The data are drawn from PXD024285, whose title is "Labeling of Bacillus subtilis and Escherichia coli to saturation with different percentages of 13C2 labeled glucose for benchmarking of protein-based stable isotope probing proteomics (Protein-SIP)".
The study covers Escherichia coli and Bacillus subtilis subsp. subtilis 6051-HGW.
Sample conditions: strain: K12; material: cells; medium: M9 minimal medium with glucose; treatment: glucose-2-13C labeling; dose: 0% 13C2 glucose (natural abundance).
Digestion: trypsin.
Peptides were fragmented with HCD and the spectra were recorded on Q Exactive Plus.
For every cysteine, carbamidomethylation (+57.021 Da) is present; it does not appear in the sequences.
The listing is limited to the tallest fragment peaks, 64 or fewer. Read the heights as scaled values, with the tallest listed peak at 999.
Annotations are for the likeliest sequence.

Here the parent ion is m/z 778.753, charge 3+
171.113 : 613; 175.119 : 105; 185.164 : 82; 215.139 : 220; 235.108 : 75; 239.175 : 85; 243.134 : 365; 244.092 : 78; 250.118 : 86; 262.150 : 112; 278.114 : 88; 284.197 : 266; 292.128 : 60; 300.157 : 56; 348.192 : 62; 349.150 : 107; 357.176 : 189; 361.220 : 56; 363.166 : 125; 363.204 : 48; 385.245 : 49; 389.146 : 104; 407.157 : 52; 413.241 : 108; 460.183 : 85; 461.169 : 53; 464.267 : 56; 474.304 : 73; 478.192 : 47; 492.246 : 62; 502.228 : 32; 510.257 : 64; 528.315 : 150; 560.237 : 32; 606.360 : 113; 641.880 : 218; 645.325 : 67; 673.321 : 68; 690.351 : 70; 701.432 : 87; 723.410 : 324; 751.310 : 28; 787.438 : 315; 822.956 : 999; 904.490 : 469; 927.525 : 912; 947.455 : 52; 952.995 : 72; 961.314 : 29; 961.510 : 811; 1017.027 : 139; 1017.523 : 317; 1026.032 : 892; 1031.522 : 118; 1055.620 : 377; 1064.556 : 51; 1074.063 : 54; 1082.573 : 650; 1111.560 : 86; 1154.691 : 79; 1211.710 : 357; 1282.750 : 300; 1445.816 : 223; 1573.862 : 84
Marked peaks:
b_2	171.113
y_1	175.119
int. IE-CO	215.139
int. YA	235.108
int. IE	243.134
int. EN	244.092
int. NY-CO	250.118
y_2	262.150
int. NY	278.114
b_3	284.197
int. QY	292.128
int. NYA	349.150
int. IEN	357.176
y_3	361.220
int. YAQ	363.166
a_4	385.245
int. ENY-H2O	389.146
int. ENY	407.157
b_4	413.241
y_8++	464.267
y_4	474.304
int. ENYA	478.192
b_5-NH3	510.257
y_9++	528.315
y_11++	606.360
y_12++	641.880
b_6-NH3	673.321
b_6	690.351
y_6	701.432
y_13++	723.410
y_14++	787.438
y_15++	822.956
y_16++	904.490
y_8	927.525
y_17-NH3++	952.995
y_17++	961.510
y_18-H2O++	1017.027
y_18-NH3++	1017.523
y_18++	1026.032
y_9	1055.620
y_19-NH3++	1074.063
y_19++	1082.573
y_10	1154.691
y_11	1211.710
y_12	1282.750
y_13	1445.816
y_14	1573.862
Leading candidate: AVIENYAQYAGVKPEQVLVSR
Confidence: 99%
PTMs: none | Chemical formula: C105H168N28O32 | Monoisotopic mass: 2333.2379 Da | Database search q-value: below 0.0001 | Protein: Histidinol-phosphate aminotransferase (hisC, Q9S5G6)